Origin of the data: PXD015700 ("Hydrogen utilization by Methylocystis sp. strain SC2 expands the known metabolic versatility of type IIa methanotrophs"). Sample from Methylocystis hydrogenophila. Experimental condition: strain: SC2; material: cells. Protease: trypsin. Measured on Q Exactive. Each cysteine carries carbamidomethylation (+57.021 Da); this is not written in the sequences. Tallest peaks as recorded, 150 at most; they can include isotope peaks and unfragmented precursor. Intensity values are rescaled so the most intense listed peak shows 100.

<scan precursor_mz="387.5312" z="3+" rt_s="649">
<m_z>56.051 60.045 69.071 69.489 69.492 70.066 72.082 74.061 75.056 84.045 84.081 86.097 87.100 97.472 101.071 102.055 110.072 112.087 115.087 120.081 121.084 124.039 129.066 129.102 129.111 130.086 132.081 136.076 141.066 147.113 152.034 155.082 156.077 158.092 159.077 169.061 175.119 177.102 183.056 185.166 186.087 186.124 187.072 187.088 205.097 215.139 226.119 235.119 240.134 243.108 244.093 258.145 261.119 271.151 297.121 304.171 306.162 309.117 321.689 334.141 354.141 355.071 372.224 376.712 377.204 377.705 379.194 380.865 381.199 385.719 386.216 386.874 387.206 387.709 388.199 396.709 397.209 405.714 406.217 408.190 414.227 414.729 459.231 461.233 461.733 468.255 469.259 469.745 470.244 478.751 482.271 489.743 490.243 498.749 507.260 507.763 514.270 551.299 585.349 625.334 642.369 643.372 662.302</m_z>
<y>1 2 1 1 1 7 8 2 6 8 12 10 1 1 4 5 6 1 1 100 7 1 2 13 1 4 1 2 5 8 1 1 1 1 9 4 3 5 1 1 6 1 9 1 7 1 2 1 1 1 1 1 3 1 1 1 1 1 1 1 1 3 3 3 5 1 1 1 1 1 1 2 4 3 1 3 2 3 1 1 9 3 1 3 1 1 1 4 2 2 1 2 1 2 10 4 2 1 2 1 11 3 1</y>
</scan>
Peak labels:
147.113,y1 +K
74.061,y1^2
372.224,y3 +PQ
585.349,y5 +GR
642.369,y6 +G
321.689,y6^2
385.719,y7^2 +Q
414.227,y8^2 +G
478.751,y9^2 +E
507.260,y10^2 +G
205.097,b2 +FG
334.141,b3 +E
129.102,y1-H2O
130.086,y1-NH3
258.145,y2-NH3
625.334,y6-NH3
377.204,y7-NH3^2
405.714,y8-NH3^2
469.745,y9-H2O^2
498.749,y10-NH3^2
177.102,a2
158.092,internal GQ-CO
159.077,internal GE-CO
169.061,internal GE-H2O
186.087,internal GQ
187.072,internal GE
226.119,internal PQ
243.108,internal GQG
244.093,internal GEG
271.151,internal GGR
70.066,imm P
84.045,imm E-H2O
84.081,imm K-NH3
101.071,imm Q
102.055,imm E
112.087,imm R-NH3
120.081,imm F
121.084,imm F M+1
187.088,internal GQ M+1
377.705,y7-NH3^2 M+1
406.217,y8-NH3^2 M+1
414.729,y8^2 M+1
470.244,y9-H2O^2 M+1
507.763,y10^2 M+1
643.372,y6 M+1
Leading candidate: FGEGQGGRPQK (prob. 99%)
Chemical formula: C49H77N17O16; Theoretical neutral mass: 1159.5734 Da; Mass error: -1.4 ppm; Cleavages seen: 8 of 10; Observed mass: 1159.572 Da